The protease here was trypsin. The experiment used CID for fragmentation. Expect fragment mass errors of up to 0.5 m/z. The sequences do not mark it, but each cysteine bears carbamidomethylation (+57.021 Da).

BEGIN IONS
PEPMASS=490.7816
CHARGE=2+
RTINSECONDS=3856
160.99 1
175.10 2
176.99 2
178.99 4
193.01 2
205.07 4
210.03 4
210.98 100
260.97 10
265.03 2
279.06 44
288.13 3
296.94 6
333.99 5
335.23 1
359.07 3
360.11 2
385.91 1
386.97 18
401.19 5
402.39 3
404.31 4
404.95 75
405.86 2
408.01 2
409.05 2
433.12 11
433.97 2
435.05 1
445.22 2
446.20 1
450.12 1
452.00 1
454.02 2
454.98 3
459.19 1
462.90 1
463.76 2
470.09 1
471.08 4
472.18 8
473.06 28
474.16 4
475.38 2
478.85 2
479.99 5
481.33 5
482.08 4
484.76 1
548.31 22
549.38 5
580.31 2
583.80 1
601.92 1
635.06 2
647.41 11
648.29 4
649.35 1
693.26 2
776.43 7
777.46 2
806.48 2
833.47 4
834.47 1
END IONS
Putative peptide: FGEVFLLR
ID confidence: good
Formula: C48H73N11O11 | Theoretical neutral mass: 979.5491 Da | Intensity explained: 19% | Bonds covered: 7 of 7 | Order not fixed by the main ion series: none
Fragment assignments: 288.13 y2 +LR; 401.19 y3 +L; 548.31 y4 +F; 647.41 y5 +V; 776.43 y6 +E; 833.47 y7 +G; 205.07 b2 +FG; 333.99 b3 +E; 433.12 b4 +V; 693.26 b6 +FL; 806.48 b7 +L; 433.97 b4 13C; 549.38 y4 13C; 648.29 y5 13C; 777.46 y6 13C; 834.47 y7 13C